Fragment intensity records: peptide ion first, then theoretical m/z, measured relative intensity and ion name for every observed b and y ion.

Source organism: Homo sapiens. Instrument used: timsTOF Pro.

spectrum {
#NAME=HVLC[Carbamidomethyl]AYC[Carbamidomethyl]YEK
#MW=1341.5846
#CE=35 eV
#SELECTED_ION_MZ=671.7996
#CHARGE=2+
     Ion m/z         Int.   annotation
======================================
     350.219           88           b3
     439.219           76           y3
     510.249          100           b4
     581.286           84           b5
     599.249           36           y4
     762.313           69           y5
     833.350           79           y6
     904.380           34           b7
     993.380           83           y7
    1067.444           56           b8
    1106.464           56           y8
    1196.486           55           b9
    1205.533           78           y9
}

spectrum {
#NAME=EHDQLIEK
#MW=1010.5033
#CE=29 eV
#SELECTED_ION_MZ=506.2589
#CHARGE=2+
     Ion m/z         Int.   annotation
======================================
     382.136          100           b3
     389.239           90           y3
     510.194           62           b4
     623.278           31           b5
     630.382           29           y5
     736.362           43           b6
     745.409           43           y6
}

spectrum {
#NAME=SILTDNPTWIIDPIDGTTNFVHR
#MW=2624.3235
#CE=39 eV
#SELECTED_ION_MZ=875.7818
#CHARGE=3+
     Ion m/z         Int.   annotation
======================================
     314.207           40           b3
     411.246           20           y3
     558.315           30           y4
     580.296           49        y10++
     628.823           31        y11++
     644.325           42           b6
     672.358           55           y5
     686.336          100        y12++
     742.878           10        y13++
     799.420           64        y14++
     874.453           11           y7
     892.460           36        y15++
     931.474           55           y8
     942.984           26        y16++
     991.510           55        y17++
    1028.505            5           b9
    1046.501           27           y9
    1048.532           38        y18++
    1156.569           35        y20++
    1159.585           29          y10
    1213.111           56        y21++
    1256.638           18          y11
    1371.665           11          y12
    1484.749           44          y13
}